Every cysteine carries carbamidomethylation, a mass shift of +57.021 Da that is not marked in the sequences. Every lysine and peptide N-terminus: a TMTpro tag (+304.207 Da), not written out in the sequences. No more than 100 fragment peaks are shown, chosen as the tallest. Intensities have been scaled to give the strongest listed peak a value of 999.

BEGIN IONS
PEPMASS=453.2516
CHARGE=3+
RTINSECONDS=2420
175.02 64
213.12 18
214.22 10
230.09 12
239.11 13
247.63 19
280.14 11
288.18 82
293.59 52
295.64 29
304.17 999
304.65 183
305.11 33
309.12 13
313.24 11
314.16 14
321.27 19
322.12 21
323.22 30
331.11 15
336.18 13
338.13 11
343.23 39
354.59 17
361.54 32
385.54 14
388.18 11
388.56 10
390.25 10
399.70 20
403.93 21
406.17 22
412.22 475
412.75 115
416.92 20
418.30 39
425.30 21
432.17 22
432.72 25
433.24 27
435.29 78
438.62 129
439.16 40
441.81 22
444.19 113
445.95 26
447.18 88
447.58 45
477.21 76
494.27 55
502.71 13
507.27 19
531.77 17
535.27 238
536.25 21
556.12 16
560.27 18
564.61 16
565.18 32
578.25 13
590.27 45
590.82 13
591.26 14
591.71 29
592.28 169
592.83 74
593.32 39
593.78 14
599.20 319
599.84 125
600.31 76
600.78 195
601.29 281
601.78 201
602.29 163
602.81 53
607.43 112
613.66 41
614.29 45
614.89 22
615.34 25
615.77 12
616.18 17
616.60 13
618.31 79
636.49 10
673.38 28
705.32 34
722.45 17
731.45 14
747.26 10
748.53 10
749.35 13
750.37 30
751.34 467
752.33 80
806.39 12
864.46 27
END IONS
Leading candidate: TETDIYRR
How sure: 0.99
Other possibilities: -
Molecular formula: C52[13C]7H97N15[15N]2O19
Precursor mass error: +0.6 ppm
Cleavages seen: 5 of 7
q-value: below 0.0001
Source protein: TolB protein (KY5_0227c, A0A291Q171)
Taxon: Streptomyces formicae
Measured neutral mass: 1356.733 Da
Stretches of unproven order: T3-D4, Y6-R7
Matched peaks: [(175.02, "y1"), (304.17, "y4(2+)"), (406.17, "b1"), (412.22, "y6(2+)"), (447.18, "prec-H2O(3+)"), (494.27, "y3"), (535.27, "b2"), (536.25, "b2 13C"), (592.28, "b7(2+)"), (607.43, "y4"), (618.31, "b3-H2O"), (751.34, "b4"), (752.33, "b4 13C"), (864.46, "b5")]

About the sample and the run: Source organism: Streptomyces formicae. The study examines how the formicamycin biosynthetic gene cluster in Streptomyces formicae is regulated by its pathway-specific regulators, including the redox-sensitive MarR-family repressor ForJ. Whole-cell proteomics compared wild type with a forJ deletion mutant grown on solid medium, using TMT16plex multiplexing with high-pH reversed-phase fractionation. Recorded for this sample: material: whole-cell biomass; medium: SFM agar; time: 5 days growth. Protease for the digest: trypsin. Mass spectrometer Orbitrap Eclipse, fragmentation CID. Fragment m/z values are accurate only to about 0.5.